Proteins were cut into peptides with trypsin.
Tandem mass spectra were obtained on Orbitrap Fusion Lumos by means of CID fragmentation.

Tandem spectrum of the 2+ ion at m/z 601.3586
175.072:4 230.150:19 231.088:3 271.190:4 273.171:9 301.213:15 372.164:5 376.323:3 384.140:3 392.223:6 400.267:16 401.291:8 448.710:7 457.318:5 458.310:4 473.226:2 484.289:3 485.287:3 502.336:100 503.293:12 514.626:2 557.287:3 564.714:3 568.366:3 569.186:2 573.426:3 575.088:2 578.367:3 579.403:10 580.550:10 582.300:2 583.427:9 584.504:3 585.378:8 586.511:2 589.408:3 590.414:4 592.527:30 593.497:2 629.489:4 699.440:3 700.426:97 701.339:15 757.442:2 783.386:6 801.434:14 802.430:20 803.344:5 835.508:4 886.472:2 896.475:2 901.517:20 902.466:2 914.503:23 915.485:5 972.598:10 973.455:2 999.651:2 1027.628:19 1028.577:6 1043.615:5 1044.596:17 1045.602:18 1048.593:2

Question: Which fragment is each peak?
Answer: 301.213 -> b1+, 400.267 -> b2+, 401.291 -> y3+, 457.318 -> b3+, 502.336 -> y4+, 585.378 -> b4+, 801.434 -> b6+, 802.430 -> y7+, 896.475 -> b7-H2O+, 901.517 -> y8+, 914.503 -> b7+, 1027.628 -> b8+

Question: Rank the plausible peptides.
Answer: [+229.1629]-AVGQDTLLR
Assignment confidence: 0.99
Other possibilities: nothing close

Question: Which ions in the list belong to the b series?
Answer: b1, b2, b3, b4, b6, b7 and b8.

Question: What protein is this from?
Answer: ATPase WRNIP1 (WRNIP1, Q96S55), residues 245 to 253.

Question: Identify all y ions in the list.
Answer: y3, y4, y7 and y8.